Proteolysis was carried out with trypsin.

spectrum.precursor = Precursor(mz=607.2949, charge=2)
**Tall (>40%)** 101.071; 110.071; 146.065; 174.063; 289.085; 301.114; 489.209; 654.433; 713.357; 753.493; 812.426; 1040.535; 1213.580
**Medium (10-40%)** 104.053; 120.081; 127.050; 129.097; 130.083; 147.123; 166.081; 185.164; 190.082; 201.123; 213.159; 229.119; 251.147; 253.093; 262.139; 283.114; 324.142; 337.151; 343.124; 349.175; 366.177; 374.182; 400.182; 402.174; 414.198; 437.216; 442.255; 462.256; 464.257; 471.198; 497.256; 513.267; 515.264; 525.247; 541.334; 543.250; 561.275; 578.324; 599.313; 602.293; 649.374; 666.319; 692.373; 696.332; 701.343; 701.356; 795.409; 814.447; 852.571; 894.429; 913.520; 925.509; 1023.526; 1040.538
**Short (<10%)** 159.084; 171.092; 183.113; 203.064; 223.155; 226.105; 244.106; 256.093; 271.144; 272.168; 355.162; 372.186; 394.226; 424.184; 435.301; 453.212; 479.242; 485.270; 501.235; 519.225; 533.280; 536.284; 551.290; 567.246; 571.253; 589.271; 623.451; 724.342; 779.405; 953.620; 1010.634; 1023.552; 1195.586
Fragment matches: 104.053 [immonium M] | 110.071 [immonium H] | 146.065 [a1] | 262.139 [y2] | 289.085 [b2] | 349.175 [y3] | 453.212 [internal HLSD] | 462.256 [y4] | 501.235 [b4] | 599.313 [y5] | 696.332 [y6-NH3] | 713.357 [y6] | 812.426 [y7] | 925.509 [y8] | 1040.538 [y9] | 1213.580 [prec]
Sequence: [+42.0106]-MDLVNHLSDK, 99%
PTMs: acetylation on the N-terminus | Molecular formula: C51H84N14O18S | Calculated mass: 1212.5809 Da | Mass error: -4.6 ppm | Matched intensity: 28% | Precursor neutral mass: 1212.575 Da